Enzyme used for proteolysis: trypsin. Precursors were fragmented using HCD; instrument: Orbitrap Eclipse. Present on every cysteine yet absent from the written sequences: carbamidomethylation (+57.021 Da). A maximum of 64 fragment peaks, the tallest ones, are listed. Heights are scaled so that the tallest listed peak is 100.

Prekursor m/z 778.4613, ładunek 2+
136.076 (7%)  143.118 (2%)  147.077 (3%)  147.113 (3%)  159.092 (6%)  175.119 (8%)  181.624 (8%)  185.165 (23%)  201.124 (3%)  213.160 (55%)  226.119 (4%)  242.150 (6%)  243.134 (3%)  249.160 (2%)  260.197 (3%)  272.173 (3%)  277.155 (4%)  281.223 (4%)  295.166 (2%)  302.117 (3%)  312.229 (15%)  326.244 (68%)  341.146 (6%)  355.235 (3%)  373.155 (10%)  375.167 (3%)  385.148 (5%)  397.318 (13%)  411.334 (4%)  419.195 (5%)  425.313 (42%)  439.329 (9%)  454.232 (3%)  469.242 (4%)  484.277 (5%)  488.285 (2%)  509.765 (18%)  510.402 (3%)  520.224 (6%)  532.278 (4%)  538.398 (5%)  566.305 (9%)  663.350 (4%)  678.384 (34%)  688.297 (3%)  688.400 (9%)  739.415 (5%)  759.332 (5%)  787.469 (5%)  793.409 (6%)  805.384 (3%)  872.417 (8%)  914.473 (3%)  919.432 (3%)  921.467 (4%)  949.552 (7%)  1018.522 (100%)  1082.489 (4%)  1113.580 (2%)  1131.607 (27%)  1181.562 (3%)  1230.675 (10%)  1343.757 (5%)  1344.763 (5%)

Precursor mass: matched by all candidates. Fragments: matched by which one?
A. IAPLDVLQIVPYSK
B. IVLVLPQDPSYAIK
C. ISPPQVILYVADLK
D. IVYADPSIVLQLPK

Answer: B
Matched b and y fragment ions: 1 for A, 15 for B, 3 for C and 3 for D.

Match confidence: almost certain
Peaks accounted for:
* 147.113 = y1
* 260.197 = y2
* 678.384 = y6
* 793.409 = y7
* 921.467 = y8
* 1018.522 = y9
* 509.765 = y9^2
* 1131.607 = y10
* 566.305 = y10^2
* 1230.675 = y11
* 1343.757 = y12
* 213.160 = b2
* 326.244 = b3
* 425.313 = b4
* 538.398 = b5
* 185.165 = a2
* 397.318 = a4
* 510.402 = a5
* 226.119 = int(PQ)
* 312.229 = int(VLV)
* 341.146 = int(PQD)
* 419.195 = int(PSYA)
* 454.232 = int(LPQD)
* 532.278 = int(PSYAI)
* 688.297 = int(PQDPSY)
* 136.076 = imm. Y
* 1344.763 = y12 M+1
Probable co-eluting peptide: YLVVYNPFEQER, charge 2, m/z 778.89; its peaks: y1 175.119, b2 277.155, y6 805.384, y7 919.432, y8 1082.489, y9 1181.562